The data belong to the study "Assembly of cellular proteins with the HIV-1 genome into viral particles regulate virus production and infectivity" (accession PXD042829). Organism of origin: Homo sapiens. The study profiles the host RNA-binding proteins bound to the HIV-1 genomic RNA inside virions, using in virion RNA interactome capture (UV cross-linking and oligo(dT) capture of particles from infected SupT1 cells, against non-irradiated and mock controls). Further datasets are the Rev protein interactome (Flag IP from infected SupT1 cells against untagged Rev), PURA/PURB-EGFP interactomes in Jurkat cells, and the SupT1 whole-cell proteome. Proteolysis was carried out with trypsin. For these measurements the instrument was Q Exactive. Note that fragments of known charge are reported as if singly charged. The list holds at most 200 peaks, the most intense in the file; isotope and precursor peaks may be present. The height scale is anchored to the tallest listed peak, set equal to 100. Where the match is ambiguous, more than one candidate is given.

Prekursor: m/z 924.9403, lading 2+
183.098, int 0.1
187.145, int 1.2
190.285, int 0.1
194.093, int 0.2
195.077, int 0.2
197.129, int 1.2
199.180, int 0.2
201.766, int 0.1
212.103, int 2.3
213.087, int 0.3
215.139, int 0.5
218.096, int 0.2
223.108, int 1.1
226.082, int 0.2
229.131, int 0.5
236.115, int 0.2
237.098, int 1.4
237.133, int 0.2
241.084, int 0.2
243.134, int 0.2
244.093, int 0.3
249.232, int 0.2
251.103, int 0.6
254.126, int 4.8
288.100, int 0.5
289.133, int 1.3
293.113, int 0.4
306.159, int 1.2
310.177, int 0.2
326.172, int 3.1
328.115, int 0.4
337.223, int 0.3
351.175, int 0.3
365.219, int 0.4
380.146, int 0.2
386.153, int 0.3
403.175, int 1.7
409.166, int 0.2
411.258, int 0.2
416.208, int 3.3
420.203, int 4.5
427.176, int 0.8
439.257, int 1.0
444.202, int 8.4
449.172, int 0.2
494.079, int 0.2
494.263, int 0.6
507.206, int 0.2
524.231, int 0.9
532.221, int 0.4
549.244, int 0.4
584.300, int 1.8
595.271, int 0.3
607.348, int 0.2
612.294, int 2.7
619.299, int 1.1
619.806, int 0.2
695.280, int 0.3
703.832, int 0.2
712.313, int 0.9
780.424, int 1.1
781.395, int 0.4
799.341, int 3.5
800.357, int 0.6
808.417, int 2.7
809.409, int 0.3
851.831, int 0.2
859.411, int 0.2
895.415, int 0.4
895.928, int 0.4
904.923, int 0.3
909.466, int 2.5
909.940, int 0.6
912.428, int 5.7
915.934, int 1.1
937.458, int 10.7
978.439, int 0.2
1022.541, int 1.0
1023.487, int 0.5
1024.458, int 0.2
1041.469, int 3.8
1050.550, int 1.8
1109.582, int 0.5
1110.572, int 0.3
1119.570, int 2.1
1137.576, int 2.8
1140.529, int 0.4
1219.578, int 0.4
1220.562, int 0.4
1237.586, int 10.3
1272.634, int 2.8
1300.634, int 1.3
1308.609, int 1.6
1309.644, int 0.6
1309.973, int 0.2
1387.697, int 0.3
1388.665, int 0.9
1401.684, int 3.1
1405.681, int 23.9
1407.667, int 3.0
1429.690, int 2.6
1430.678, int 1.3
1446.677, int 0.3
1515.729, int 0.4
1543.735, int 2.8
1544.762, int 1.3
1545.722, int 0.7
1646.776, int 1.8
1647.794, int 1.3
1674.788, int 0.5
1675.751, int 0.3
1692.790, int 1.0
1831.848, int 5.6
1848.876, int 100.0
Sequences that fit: {"(+42.01)-MNRPAPVEISYENMR": 0.99}
Modified residues: acetylation on the N-terminus | Theoretical neutral mass: 1847.8658 Da | Precursor mass error: +0.1 ppm | Matched intensity: 85% | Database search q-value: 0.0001 | From protein: Protein tyrosine phosphatase type IVA 2 (PTP4A2, Q12974) | Organism: Homo sapiens | Measured neutral mass: 1847.866 Da
Ion assignments: 197.129 -> int. PV, 215.139 -> int. EI-CO, 223.108 -> int. SY-CO, 226.082 -> int. EN-H2O, 243.134 -> int. EI, 244.093 -> int. EN, 251.103 -> int. SY, 288.100 -> b2, 289.133 -> y2-NH3, 293.113 -> int. YE, 306.159 -> y2, 326.172 -> int. PVE, 365.219 -> int. PAPV, 380.146 -> int. SYE, 403.175 -> y3-NH3, 416.208 -> a3, 420.203 -> y3, 427.176 -> b3-NH3, 439.257 -> int. PVEI, 444.202 -> b3, 494.263 -> int. PAPVE, 524.231 -> b4-NH3, 532.221 -> y4-NH3, 549.244 -> y4, 584.300 -> a5, 595.271 -> b5-NH3, 607.348 -> int. PAPVEI, 612.294 -> b5, 619.299 -> y10 2+, 619.806 -> y10 2+ isotope, 695.280 -> y5-NH3, 712.313 -> y5, 780.424 -> a7, 781.395 -> y13 2+, 799.341 -> y6, 808.417 -> b7, 909.466 -> a8, 912.428 -> y7, 915.934 -> precursor-H2O 2+, 937.458 -> b8, 1022.541 -> a9, 1041.469 -> y8, 1050.550 -> b9, 1109.582 -> a10, 1119.570 -> b10-H2O, 1137.576 -> b10, 1140.529 -> y9, 1219.578 -> y10-H2O, 1220.562 -> y10-NH3, 1237.586 -> y10, 1300.634 -> b11, 1388.665 -> y12-NH3, 1401.684 -> a12, 1405.681 -> y12, 1429.690 -> b12, 1515.729 -> a13, 1543.735 -> b13, 1544.762 -> y13-NH3, 1848.876 -> precursor